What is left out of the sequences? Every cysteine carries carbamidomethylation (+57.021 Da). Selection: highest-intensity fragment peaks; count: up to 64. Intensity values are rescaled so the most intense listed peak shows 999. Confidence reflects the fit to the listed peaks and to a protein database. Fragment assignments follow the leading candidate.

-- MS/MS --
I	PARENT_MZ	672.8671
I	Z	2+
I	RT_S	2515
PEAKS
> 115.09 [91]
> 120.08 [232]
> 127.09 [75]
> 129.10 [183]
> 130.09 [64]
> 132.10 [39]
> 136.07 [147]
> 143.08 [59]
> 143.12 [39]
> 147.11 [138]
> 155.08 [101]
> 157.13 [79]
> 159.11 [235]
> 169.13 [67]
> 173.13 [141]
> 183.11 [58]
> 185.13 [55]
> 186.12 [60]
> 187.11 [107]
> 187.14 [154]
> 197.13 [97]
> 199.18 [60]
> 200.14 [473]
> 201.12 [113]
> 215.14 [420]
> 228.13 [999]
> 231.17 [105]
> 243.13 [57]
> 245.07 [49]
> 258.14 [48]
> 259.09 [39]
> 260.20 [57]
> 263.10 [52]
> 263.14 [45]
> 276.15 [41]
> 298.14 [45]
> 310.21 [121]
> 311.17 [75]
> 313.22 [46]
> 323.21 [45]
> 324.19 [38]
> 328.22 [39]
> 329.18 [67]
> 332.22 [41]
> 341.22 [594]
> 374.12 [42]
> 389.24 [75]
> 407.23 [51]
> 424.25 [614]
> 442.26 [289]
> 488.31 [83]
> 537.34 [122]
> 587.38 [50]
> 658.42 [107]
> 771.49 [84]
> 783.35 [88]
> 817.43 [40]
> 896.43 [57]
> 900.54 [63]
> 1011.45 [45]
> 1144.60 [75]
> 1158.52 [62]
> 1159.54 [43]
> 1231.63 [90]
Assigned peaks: 147.11 -> y1 +K, 276.15 -> y2 +E, 389.24 -> y3 +L, 488.31 -> y4 +V, 587.38 -> y5 +V, 658.42 -> y6 +A, 771.49 -> y7 +I, 900.54 -> y8 +E, 1144.60 -> y10 +DE, 1231.63 -> y11 +S, 201.12 -> b2 +LS, 129.10 -> y1-H2O, 130.09 -> y1-NH3, 258.14 -> y2-H2O, 442.26 -> y8-NH3++, 183.11 -> b2-H2O, 298.14 -> b3-H2O, 173.13 -> a2
Sequence: LSDEEIAVVLEK
Reliability: high, 99%
Competing matches: none found
Elemental formula: C59H101N13O22 | Backbone bonds with an ion: 10 of 11 | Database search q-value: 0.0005 | Measured neutral mass: 1343.720 Da | Specificity: one end was not made by the enzyme

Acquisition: The sample: organism: human gut metagenome; material: feces (ex vivo cultured gut microbiota). The protein sample was treated with trypsin for digestion. Spectra were recorded on Orbitrap Exploris 480 using HCD fragmentation.